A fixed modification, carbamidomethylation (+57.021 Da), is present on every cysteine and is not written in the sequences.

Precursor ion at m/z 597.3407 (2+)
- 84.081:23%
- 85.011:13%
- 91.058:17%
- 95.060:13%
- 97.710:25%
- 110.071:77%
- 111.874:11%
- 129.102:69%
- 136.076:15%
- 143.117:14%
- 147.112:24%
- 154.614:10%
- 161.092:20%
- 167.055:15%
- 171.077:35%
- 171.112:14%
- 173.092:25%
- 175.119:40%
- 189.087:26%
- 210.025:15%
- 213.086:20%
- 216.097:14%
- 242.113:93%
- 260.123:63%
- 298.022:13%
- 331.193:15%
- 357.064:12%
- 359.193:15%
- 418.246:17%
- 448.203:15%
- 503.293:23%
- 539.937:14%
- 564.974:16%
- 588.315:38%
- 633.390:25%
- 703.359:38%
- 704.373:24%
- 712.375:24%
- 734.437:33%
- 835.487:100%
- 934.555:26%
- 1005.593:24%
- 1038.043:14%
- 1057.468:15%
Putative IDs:
1) STAVTTSSAKIK	0.99
Modifications: none; Elemental formula: C50H92N14O19; Error: +0.4 ppm; Intensity explained: 56%; Cleavages seen: 6 of 11; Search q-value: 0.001; Protein: RNA-binding protein Raly (RALY, Q9UKM9); Species: Homo sapiens; Stretches of unproven order: S1-T2, S7-I11
Identified fragments:
147.112,y1
633.390,y6
734.437,y7
835.487,y8
418.246,y8^2+
934.555,y9
1005.593,y10
503.293,y10^2+
189.087,b2
260.123,b3
359.193,b4
129.102,y1-H2O
171.077,b2-H2O
242.113,b3-H2O
161.092,a2
143.117,int(AV-CO)
171.112,int(AV)
173.092,int(TA)
84.081,immonium K-NH3

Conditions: Species in the dataset: Homo sapiens and Mus musculus. The digesting enzyme was trypsin. The mass spectrometer used for acquisition was Q Exactive.